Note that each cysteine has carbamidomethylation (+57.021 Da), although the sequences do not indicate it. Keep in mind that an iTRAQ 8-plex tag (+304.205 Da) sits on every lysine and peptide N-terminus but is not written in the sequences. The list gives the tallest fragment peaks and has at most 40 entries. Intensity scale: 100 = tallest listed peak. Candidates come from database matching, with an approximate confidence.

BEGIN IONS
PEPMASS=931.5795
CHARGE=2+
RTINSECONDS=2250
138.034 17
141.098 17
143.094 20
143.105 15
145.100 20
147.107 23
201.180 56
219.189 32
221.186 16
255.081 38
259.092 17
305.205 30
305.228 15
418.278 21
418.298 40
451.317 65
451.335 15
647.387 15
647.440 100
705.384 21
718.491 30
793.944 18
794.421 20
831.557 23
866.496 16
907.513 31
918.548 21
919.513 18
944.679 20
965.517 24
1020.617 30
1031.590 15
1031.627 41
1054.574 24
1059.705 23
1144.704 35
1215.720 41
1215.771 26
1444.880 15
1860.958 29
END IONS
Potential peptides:
1. LGSQLDILAPVK | highly likely, 90%
Modified residues: only the fixed ones; Molecular formula: C71[13C]14H148N20[15N]2O23; Precursor mass error: -2.9 ppm; Matched intensity: 33%; Precursor neutral mass: 1861.144 Da
Peaks accounted for: 647.440 y3, 451.317 y1, 1215.720 b9, 418.298 b1, 1144.704 b8, 718.491 y4, 831.557 y5, 1031.590 b7, 1444.880 y11

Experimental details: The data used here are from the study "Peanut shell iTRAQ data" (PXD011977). Sample from Arachis hypogaea. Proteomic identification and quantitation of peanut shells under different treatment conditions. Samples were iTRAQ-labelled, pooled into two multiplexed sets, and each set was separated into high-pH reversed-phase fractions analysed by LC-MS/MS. Sample conditions: run type: fraction series; material: shell; extract: high-pH reversed-phase peptide fraction; itraq channels: mixed treatment conditions. The protease used was trypsin. Note that the instrument was TripleTOF 5600.